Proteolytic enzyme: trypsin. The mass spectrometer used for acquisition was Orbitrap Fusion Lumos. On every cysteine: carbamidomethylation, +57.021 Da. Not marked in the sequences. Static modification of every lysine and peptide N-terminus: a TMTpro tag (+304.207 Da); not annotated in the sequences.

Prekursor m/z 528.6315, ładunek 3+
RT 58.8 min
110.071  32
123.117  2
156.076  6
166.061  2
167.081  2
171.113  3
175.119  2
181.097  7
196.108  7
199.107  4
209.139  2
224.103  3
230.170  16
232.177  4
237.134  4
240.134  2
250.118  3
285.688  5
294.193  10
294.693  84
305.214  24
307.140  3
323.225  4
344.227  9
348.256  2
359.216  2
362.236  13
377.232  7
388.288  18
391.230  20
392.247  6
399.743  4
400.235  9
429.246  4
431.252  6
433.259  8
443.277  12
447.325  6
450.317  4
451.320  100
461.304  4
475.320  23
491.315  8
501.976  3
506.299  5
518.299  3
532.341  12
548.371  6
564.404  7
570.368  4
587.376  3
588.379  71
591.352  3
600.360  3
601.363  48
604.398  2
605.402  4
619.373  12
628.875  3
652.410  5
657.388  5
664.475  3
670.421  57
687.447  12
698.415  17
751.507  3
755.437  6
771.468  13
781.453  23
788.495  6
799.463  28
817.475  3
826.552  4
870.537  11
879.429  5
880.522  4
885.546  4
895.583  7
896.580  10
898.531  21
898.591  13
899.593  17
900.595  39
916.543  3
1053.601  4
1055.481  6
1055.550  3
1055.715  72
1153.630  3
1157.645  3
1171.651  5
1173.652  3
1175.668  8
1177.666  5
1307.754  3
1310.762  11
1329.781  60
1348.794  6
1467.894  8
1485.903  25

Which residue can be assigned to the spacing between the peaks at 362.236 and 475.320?
The difference is 113.084, which corresponds to leucine or isoleucine (L/I), residue mass 113.084.

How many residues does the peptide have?
Its length is 9 residues.

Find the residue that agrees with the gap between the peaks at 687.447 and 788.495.
A residue mass of 101.048, that of threonine (T), matches the observed gap of 101.048.

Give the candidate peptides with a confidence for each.
GLGS[Phospho]PTVHK
ID confidence: confident, 99%

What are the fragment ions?
  110.07 immonium H
  171.11 internal LG
  181.10 internal PT-H2O
  199.11 internal PT
  209.14 internal VH-CO
  237.13 internal VH
  294.69 y2++
  305.21 intact tag
  344.23 y3++
  362.24 b1
  443.28 y5++
  447.33 a2
  451.32 y1
  475.32 b2
  506.30 y7-H3PO4++
  518.30 b8-H3PO4++
  532.34 b3
  570.37 y2-H2O
  588.38 y2
  601.36 b4-H3PO4
  670.42 y3-NH3
  687.45 y3
  698.42 b5-H3PO4
  771.47 y4-NH3
  788.50 y4
  799.46 b6-H3PO4
  879.43 b6-H2O
  885.55 y5
  898.53 b7-H3PO4

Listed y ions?
y1, y2, y3, y4 and y5.

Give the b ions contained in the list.
b1, b2 and b3.

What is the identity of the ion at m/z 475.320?
The peak at m/z 475.320 is the ion b2, which here means the first 2 residues (GL), charge 1+.